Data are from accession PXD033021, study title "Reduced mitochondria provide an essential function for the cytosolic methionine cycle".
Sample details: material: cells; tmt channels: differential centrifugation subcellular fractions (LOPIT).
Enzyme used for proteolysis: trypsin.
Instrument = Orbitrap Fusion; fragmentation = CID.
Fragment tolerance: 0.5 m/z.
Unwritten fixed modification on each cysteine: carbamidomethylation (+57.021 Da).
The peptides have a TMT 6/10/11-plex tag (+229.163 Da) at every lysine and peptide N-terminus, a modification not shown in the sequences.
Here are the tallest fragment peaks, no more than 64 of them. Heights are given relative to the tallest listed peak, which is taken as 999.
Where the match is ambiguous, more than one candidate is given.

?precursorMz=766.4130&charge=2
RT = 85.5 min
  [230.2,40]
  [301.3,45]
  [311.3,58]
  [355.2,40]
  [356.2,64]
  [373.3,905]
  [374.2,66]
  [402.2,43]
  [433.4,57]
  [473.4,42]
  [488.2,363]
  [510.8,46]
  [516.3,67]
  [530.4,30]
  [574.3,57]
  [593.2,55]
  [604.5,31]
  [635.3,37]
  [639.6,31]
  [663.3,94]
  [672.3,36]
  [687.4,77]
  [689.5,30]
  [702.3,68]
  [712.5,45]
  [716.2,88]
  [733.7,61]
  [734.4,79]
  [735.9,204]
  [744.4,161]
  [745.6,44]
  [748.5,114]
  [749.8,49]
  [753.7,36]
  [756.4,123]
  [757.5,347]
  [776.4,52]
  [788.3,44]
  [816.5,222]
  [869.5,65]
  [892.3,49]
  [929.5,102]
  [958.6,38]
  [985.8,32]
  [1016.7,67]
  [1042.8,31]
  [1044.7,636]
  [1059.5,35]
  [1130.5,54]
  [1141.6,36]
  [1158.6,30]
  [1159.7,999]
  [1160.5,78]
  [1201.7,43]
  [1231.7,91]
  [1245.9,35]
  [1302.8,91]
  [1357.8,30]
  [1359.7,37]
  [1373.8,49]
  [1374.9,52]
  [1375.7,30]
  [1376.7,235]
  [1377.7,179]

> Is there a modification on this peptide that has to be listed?
No, none.

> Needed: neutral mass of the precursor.
(m/z − 1.00728) × 2 = 1530.811 Da.

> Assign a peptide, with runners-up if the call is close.
1) ATATLEIDDPTR (99%)

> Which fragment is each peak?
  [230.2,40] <n/a>
  [301.3,45] <b1>
  [311.3,58] <n/a>
  [355.2,40] <y3-H2O>
  [356.2,64] <y3-NH3>
  [373.3,905] <y3>
  [374.2,66] <n/a>
  [402.2,43] <b2>
  [433.4,57] <n/a>
  [473.4,42] <b3>
  [488.2,363] <y4>
  [510.8,46] <n/a>
  [516.3,67] <n/a>
  [530.4,30] <y9^2>
  [574.3,57] <b4>
  [593.2,55] <n/a>
  [604.5,31] <n/a>
  [635.3,37] <n/a>
  [639.6,31] <n/a>
  [663.3,94] <n/a>
  [672.3,36] <n/a>
  [687.4,77] <b5>
  [689.5,30] <n/a>
  [702.3,68] <n/a>
  [712.5,45] <n/a>
  [716.2,88] <y6>
  [733.7,61] <n/a>
  [734.4,79] <n/a>
  [735.9,204] <n/a>
  [744.4,161] <n/a>
  [745.6,44] <n/a>
  [748.5,114] <n/a>
  [749.8,49] <n/a>
  [753.7,36] <n/a>
  [756.4,123] <n/a>
  [757.5,347] <precursor-H2O^2>
  [776.4,52] <n/a>
  [788.3,44] <n/a>
  [816.5,222] <b6>
  [869.5,65] <n/a>
  [892.3,49] <n/a>
  [929.5,102] <b7>
  [958.6,38] <y8>
  [985.8,32] <n/a>
  [1016.7,67] <a8>
  [1042.8,31] <n/a>
  [1044.7,636] <b8>
  [1059.5,35] <y9>
  [1130.5,54] <y10>
  [1141.6,36] <b9-H2O>
  [1158.6,30] <n/a>
  [1159.7,999] <b9>
  [1160.5,78] <b9 13C>
  [1201.7,43] <n/a>
  [1231.7,91] <y11>
  [1245.9,35] <n/a>
  [1302.8,91] <n/a>
  [1357.8,30] <b11>
  [1359.7,37] <n/a>
  [1373.8,49] <n/a>
  [1374.9,52] <n/a>
  [1375.7,30] <n/a>
  [1376.7,235] <n/a>
  [1377.7,179] <n/a>